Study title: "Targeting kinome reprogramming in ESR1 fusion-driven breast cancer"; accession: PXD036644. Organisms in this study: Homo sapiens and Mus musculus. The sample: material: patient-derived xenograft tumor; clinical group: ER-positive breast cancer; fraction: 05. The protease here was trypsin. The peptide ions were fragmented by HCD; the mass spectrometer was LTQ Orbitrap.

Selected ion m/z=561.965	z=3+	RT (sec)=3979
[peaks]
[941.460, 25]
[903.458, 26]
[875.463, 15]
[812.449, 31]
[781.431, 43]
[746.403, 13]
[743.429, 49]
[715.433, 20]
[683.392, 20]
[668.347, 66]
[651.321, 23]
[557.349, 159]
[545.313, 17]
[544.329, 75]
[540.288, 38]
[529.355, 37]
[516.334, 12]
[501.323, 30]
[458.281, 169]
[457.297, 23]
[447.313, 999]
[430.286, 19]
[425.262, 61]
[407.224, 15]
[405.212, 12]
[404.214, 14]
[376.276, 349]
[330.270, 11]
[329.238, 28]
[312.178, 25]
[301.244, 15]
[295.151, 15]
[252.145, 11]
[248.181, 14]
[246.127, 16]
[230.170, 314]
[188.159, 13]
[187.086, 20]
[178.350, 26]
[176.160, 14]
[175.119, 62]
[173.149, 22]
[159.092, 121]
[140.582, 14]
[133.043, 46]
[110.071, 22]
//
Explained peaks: 110.071 Imm-H, 133.043 Imm-C(cam), 159.092 Imm-W, 175.119 y1, 230.170 whole tag, 295.151 y2-NH3, 301.244 a1, 312.178 y2, 329.238 b1, 425.262 y3, 430.286 a2, 458.281 b2, 529.355 a3, 540.288 y4, 557.349 b3, 651.321 y5-NH3, 668.347 y5, 715.433 a4, 743.429 b4, 781.431 y6, 875.463 a5, 903.458 b5, 941.460 y7
Proposed peptide: [+229.1629]-VEVWC[+57.0215]IQDLHR
Estimated confidence: 0.99
Mods: a TMT 6/10/11-plex tag on the N-terminus and carbamidomethylation on C5
Chemical formula: C72[13C]4H119N20[15N]O20S
Calculated monoisotopic mass: 1682.8766 Da
Explained intensity: 44%
Backbone bonds with an ion: 10 of 10
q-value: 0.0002
Protein: Villin-like protein (VILL, O15195)
Precursor neutral mass: 1682.873 Da